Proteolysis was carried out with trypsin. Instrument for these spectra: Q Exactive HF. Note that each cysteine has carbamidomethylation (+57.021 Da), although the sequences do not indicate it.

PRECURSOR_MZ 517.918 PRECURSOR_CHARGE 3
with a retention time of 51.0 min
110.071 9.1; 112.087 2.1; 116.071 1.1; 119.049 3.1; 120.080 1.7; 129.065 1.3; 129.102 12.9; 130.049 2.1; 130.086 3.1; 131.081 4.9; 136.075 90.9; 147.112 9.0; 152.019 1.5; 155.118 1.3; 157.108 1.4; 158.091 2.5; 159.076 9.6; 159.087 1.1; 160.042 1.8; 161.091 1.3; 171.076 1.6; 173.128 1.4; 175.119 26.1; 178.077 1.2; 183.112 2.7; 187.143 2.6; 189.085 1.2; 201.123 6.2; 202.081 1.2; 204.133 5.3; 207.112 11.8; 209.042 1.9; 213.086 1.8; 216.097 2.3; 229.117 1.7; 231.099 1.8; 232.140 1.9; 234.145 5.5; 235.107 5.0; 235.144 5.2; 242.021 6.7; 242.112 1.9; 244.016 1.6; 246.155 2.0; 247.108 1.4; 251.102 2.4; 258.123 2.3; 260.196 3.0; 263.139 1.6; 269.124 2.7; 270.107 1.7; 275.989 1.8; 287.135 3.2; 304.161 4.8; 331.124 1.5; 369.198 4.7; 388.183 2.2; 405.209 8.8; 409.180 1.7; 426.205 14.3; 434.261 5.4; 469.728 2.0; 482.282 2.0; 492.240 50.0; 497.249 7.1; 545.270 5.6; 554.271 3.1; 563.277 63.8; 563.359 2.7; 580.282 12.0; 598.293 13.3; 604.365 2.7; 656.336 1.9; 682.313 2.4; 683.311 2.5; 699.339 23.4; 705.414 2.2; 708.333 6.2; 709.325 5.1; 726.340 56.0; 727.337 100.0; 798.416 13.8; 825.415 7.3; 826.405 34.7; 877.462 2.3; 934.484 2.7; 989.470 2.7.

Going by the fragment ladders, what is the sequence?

The uncharged mass of the precursor at m/z 517.918 (3+) is 1550.732 Da.

y series from the C-terminal end, starting value H2O + H+ (19.018):
y1 175.119: +156.101 = R
y2 304.161: +129.042 = E
y3 405.209: +101.048 = T
y4 492.240: +87.031 = S
y5 563.277: +71.037 = A
y6 726.340: +163.063 = Y
y7 825.415: +99.075 = V
From the last y ion to the whole peptide (MH+): 726.32 = a stretch that the mass alone does not identify

b ions in order from the N-terminus, measured from a proton (1.007):
b(n) 426.205: +425.198 = a stretch that the mass alone does not identify
b(n) 497.249: +71.044 = A
b(n) 598.293: +101.044 = T
b(n) 727.337: +129.044 = E
b(n) 826.405: +99.068 = V
b(n) 989.470: +163.065 = Y

What the steps support is [gap 425.198]ATEVYASTER; they leave the rest open.

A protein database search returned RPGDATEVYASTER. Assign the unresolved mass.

Gap 425.198 -> RPGD (425.202)
Whole peptide: calculated 1550.732 Da, measured 1550.732.

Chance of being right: 99%
Peak identities: Imm-R-NH3 (112.09) | internal-AS-CO (131.08) | Imm-Y (136.08) | y1-H2O (157.11) | y1-NH3 (158.09) | internal-AS (159.08) | internal-ST-CO (161.09) | internal-ST-H2O (171.08) | y1 (175.12) | internal-ST (189.09) | internal-EV-CO (201.12) | internal-YA-CO (207.11) | internal-TE-H2O (213.09) | internal-EV (229.12) | internal-TE (231.10) | internal-YA (235.11) | internal-VY-CO (235.14) | internal-VY (263.14) | internal-PGD (270.11) | y2-NH3 (287.14) | y2 (304.16) | y3-NH3 (388.18) | y3 (405.21) | b4-NH3 (409.18) | b4 (426.21) | y4 (492.24) | b5 (497.25) | y5-H2O (545.27) | y5 (563.28) | b6-H2O (580.28) | b6 (598.29) | a7 (699.34) | y6-H2O (708.33) | b7-H2O (709.33) | y6 (726.34) | b7 (727.34) | y7 (825.42) | b8 (826.41) | b9 (989.47)